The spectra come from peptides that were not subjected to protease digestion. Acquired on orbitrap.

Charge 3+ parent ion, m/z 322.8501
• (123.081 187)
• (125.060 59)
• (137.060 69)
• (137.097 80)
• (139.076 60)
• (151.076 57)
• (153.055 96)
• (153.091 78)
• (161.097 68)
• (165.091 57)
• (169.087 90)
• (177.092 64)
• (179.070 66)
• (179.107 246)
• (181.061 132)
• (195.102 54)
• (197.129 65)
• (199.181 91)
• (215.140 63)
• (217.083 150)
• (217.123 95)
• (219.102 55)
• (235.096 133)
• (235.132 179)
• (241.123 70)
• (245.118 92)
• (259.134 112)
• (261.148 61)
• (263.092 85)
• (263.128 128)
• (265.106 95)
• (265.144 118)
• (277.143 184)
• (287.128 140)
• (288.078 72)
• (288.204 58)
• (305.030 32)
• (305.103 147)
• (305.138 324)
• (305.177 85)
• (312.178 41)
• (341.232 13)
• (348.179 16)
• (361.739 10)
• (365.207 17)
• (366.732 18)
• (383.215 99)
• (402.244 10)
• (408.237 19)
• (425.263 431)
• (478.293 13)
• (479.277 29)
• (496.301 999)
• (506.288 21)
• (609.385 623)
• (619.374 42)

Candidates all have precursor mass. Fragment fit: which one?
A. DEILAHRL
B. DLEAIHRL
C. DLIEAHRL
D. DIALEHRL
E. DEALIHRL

(A)
Matched b and y ion counts: 5 for A, 3 for B, 3 for C, 2 for D and 3 for E.

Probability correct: 0.99
Assignments: a2 217.083, y2 288.204, y6++ 361.739, internal-AHR 365.207, y3-NH3 408.237, y3 425.263, y4-H2O 478.293, y4-NH3 479.277, y4 496.301, y5 609.385